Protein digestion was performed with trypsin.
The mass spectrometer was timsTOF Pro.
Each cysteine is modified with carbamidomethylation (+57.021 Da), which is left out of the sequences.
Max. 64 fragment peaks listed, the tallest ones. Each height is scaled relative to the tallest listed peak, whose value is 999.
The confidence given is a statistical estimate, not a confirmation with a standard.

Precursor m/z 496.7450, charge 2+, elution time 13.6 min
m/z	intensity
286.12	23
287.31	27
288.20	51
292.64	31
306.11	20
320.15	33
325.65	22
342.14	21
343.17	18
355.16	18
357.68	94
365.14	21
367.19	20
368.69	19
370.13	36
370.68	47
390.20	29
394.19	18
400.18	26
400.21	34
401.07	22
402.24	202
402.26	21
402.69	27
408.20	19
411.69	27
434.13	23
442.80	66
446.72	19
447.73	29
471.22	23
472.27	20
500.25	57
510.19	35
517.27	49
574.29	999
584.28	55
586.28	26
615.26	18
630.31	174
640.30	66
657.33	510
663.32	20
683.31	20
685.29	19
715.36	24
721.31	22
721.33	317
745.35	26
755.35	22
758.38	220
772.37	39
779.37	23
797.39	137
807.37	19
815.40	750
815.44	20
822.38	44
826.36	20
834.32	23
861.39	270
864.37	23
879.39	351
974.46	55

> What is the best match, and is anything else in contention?
LGTM[+15.9949]GDNLR
Confidence: almost certain

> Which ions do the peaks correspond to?
288.20  y2
306.11  internal GTM[+15.9949]
400.18  internal GDNL
402.24  y3
402.69  y7-18^2
411.69  y7^2
434.13  internal M[+15.9949]GDN
500.25  y4-17
517.27  y4
574.29  y5
657.33  y6-64
721.33  y6
758.38  y7-64
815.40  y8-64
822.38  y7
861.39  y8-18
879.39  y8

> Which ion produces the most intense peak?
m/z 574.29 corresponds to y5, i.e. the last 5 residues (GDNLR), charge 1+.

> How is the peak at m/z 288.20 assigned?
m/z 288.20 is labelled y2, which refers to the last 2 residues (LR), charge 1+.

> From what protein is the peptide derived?
C1q domain-containing protein (LOC110538203, A0A8C7PIU8, Oncorhynchus mykiss), residues 66 to 74 (shared; other genes: 2).

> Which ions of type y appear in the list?
y2, y3, y4, y5, y6, y7 and y8.